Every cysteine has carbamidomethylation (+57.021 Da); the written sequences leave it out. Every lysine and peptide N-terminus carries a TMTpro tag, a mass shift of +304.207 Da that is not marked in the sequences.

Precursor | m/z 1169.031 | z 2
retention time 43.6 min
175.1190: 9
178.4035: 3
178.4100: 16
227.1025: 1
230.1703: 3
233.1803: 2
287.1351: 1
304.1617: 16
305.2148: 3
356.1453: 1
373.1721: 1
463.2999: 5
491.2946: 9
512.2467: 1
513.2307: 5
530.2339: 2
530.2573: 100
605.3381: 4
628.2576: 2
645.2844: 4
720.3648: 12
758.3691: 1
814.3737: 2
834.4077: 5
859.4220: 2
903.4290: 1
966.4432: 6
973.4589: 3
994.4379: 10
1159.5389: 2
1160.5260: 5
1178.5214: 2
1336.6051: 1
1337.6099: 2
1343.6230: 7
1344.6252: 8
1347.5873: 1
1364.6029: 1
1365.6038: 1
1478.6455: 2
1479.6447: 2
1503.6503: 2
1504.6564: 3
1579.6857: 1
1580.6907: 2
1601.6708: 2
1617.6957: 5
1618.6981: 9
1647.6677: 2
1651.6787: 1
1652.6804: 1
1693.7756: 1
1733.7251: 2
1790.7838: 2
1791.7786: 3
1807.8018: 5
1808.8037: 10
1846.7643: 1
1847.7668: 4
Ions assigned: y1 175.12, PE internal 227.10, y2-NH3 287.14, y2 304.16, tag ion 305.21, PEE internal 356.15, a1 463.30, b1 491.29, y4-H2O 512.25, y4-NH3 513.23, y4 530.26, b2 605.34, y5-NH3 628.26, y5 645.28, b3 720.36, y6 758.37, b4 834.41, y7 859.42, a5 966.44, y8 973.46, b5 994.44, y9 1159.54, prec-NH3^2 1160.53, b7 1178.52, a8 1336.61, a8 13C 1337.61, y11 1343.62, y11 13C 1344.63, b8-NH3 1347.59, b8 1364.60, b8 13C 1365.60, b9 1478.65, b9 13C 1479.64, y12 1503.65, y12 13C 1504.66, b10 1579.69, b10 13C 1580.69, y13 1617.70, y13 13C 1618.70, b12-NH3 1790.78, b12-NH3 13C 1791.78, b12 1807.80, b12 13C 1808.80, y15 1846.76
Peptide candidates:
  WNDNCPSWNTIDPEER	99%
Modified residues: only the fixed ones
Molecular formula: C94[13C]7H146N26[15N]2O34S
Intensity explained: 87%
Bonds covered: 13 of 15
Source protein: Calpain-2 catalytic subunit (CAPN2, P17655)
Location: 297-312
Neutral mass: 2336.047 Da
Residues whose order the peaks leave open: P6-S7, P13-E14

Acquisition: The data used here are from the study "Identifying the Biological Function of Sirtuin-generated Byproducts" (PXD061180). The specimen is from Homo sapiens. Sample conditions: strain: HCT116; material: cell lysate; extract: soluble fraction after 48-58 °C heat gradient; multiplexed treatments: water control, O-acetyl-ADP-ribose, ADP-ribose, nicotinamide, NAD, AMP (1 mM each). The protein sample was treated with trypsin for digestion. MS2 spectra: HCD, acquired on Orbitrap Fusion Lumos.